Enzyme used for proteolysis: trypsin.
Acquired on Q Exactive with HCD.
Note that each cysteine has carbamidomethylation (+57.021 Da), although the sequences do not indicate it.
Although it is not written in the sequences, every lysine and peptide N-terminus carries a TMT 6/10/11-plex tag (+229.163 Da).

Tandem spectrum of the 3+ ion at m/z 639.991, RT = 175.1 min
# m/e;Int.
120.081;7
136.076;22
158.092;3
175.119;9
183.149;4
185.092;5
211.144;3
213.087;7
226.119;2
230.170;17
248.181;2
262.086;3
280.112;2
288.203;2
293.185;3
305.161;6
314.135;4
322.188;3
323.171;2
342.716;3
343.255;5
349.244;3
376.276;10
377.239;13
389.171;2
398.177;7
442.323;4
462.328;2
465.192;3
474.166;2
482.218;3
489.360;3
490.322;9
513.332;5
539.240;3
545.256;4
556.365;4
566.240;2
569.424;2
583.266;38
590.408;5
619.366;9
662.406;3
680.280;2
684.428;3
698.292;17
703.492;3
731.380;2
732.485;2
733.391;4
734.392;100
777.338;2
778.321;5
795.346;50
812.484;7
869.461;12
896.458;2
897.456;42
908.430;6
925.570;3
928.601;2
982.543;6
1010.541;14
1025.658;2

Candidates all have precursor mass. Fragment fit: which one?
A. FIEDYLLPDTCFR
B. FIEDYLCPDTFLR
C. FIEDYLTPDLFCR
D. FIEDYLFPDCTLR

Best fit: A
Ion types: b and y; matched: 14 for A, 9 for B, 9 for C and 9 for D.

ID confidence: firm
Explained peaks:
120.081	immonium F
136.076	immonium Y
158.092	y1-NH3
175.119	y1
183.149	int. LP-CO
185.092	int. PD-CO
211.144	int. LP
213.087	int. PD
230.170	whole tag
262.086	int. TC
305.161	y2-NH3
314.135	int. PDT
322.188	y2
349.244	a1
377.239	b1
389.171	y6-H2O++
398.177	y6++
462.328	a2
465.192	y3-NH3
474.166	int. PDTC
482.218	y3
490.322	b2
566.240	y4-NH3
583.266	y4
619.366	b3
680.280	y5-H2O
698.292	y5
734.392	b4
777.338	y6-H2O
778.321	y6-NH3
795.346	y6
869.461	a5
897.456	b5
908.430	y7
982.543	a6
1010.541	b6